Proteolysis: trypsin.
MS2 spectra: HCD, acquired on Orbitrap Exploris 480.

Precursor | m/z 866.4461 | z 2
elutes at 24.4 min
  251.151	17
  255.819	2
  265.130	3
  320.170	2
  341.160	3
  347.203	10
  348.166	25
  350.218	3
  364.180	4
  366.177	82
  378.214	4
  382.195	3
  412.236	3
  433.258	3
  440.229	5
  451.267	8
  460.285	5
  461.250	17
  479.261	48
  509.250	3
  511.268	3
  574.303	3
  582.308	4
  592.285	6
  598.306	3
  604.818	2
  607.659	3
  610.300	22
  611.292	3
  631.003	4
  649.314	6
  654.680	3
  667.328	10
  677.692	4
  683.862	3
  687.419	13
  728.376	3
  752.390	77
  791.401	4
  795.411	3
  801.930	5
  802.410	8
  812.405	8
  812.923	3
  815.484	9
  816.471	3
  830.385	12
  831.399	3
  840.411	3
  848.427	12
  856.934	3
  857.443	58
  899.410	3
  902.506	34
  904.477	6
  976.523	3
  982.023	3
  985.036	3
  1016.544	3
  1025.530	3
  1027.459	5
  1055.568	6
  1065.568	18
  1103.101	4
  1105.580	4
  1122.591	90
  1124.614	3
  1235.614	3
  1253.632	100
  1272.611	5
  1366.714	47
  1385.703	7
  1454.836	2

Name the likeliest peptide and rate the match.
EVHLMGYSQGGLITAR - 99%

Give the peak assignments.
1253.632 (y12), 1122.591 (y11), 366.177 (b3), 752.390 (y14(2+)), 857.443 (parent-H2O(2+)), 479.261 (b4), 1366.714 (y13), 902.506 (y9), 348.166 (b3-H2O), 610.300 (b5), 1065.568 (y10), 251.151 (internal-HL), 461.250 (b4-H2O), 687.419 (y7), 830.385 (b7), 347.203 (y3), 667.328 (b6), 815.484 (y8), 451.267 (a4), 1385.703 (b13), 592.285 (b5-H2O), 649.314 (b6-H2O), 460.285 (y4), 801.930 (y15(2+)), 1272.611 (b12), 1027.459 (b9-H2O), 582.308 (a5), 1105.580 (y11-NH3), 1235.614 (y12-H2O), 683.862 (y13(2+)), 899.410 (b8-H2O), 350.218 (internal-VHL)

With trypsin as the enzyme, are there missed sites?
The peptide contains none.

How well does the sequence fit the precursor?
By calculation the m/z is 866.4460, which means an error of +0.1 ppm.

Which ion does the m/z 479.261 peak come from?
m/z 479.261 corresponds to b4, i.e. the first 4 residues (EVHL), charge 1+.

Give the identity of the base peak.
m/z 1253.632 is assigned as y12, that is, the last 12 residues (MGYSQGGLITAR), charge 1+.